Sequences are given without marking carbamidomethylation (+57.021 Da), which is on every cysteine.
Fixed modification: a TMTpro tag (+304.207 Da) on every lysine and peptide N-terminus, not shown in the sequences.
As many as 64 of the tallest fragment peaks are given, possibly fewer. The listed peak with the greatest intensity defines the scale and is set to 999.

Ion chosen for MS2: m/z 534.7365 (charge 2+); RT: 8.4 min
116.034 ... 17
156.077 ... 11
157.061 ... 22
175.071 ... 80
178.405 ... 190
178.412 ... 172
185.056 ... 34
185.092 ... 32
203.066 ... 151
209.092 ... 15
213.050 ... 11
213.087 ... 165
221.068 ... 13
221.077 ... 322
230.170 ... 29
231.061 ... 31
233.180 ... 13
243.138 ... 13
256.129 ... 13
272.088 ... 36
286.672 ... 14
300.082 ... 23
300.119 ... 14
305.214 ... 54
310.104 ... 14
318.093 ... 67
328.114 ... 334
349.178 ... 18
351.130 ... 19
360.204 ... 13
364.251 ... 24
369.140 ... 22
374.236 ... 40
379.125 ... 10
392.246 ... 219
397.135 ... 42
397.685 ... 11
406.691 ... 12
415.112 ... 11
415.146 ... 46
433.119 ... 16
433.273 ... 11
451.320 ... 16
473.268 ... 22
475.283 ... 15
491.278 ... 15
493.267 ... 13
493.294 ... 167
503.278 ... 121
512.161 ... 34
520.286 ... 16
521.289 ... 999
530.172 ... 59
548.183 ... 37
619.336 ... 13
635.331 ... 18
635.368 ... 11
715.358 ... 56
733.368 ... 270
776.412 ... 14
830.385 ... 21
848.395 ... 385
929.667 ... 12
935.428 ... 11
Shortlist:
1. SEPDDSD	0.95
Calculated mass: 1067.4580 Da | Mass error: +0.5 ppm | Bond coverage: 5 of 6
Identified fragments:
ion	m/z
b2	521.289
b5	848.395
internal PDD	328.114
y2	221.077
b4	733.368
b1	392.246
a2	493.294
internal PD	213.087
y2-H2O	203.066
b2-H2O	503.278
y3-H2O	318.093
y5-H2O	530.172
b4-H2O	715.358
tag ion	305.214
internal PDDS	415.146
y5	548.183
internal PD-CO	185.092
internal DD	231.061
a1	364.251
b5-H2O	830.385
y1-H2O	116.034
y4-H2O	433.119
b6	935.428

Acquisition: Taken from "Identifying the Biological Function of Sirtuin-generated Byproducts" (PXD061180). The biological source of the sample is Homo sapiens. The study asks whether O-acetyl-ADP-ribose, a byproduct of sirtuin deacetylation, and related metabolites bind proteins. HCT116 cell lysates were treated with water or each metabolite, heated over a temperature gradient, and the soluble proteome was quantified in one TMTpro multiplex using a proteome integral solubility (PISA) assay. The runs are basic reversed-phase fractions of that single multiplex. Recorded for this sample: strain: HCT116; material: cell lysate; extract: soluble fraction after 48-58 °C heat gradient; multiplexed treatments: water control, O-acetyl-ADP-ribose, ADP-ribose, nicotinamide, NAD, AMP (1 mM each). Protease: trypsin. For these measurements the instrument was Orbitrap Fusion Lumos and fragmentation was done by HCD.